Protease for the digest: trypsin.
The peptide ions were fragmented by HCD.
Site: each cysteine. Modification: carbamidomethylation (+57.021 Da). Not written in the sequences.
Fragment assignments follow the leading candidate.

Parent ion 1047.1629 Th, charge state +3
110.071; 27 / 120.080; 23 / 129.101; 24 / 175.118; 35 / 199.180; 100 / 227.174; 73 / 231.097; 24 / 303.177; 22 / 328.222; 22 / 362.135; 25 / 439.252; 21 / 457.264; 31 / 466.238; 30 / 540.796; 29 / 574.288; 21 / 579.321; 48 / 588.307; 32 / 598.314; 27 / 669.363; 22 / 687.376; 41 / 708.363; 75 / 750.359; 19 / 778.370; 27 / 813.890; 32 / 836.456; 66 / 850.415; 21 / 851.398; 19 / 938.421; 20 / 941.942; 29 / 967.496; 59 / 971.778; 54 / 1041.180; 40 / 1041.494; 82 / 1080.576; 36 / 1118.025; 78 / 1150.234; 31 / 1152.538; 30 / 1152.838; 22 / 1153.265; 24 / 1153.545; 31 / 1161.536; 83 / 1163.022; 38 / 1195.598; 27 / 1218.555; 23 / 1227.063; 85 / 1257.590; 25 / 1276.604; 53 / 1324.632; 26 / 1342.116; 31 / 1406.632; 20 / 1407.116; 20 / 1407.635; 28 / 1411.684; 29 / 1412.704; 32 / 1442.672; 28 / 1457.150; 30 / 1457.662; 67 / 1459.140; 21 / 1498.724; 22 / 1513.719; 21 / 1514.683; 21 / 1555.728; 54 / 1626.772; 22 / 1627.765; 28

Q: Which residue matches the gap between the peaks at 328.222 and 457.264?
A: The gap amounts to 129.042; the matching residue is glutamate (E) at residue mass 129.043.

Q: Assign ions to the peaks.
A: a2 (199.180), y23++ (1227.063), y22++ (1161.536), precursor-NH3+++ (1041.494), y21++ (1118.025), y5 (708.363), b2 (227.174), y27++ 13C (1457.662), y6 (836.456), y7 (967.496), y13 (1555.728), y27+++ (971.778), y24++ (1276.604), y4 (579.321), b6 (687.376), y8 (1080.576), y1 (175.118), b5 (588.307), y14++ (813.890), b4 (457.264), y25++ (1342.116), y3 (466.238), y27++ (1457.150), y11 (1411.684), y18++ (941.942), y8++ (540.796), b14 (1442.672), y14 13C (1627.765), immonium H (110.071), y9++ (598.314), y13++ (778.370), y9 (1195.598), y10 (1324.632), int TEM (362.135), b11 (1257.590), int TE (231.097), y23-NH3++ (1218.555), b3 (328.222), y14 (1626.772), y2 (303.177), y12 (1498.724), b6-H2O (669.363), b15 (1513.719), b4-H2O (439.252), y26++ (1406.632)

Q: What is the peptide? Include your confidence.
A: LLTEMVMSHSQGGAAAGSSEDLMKELYQR, almost certain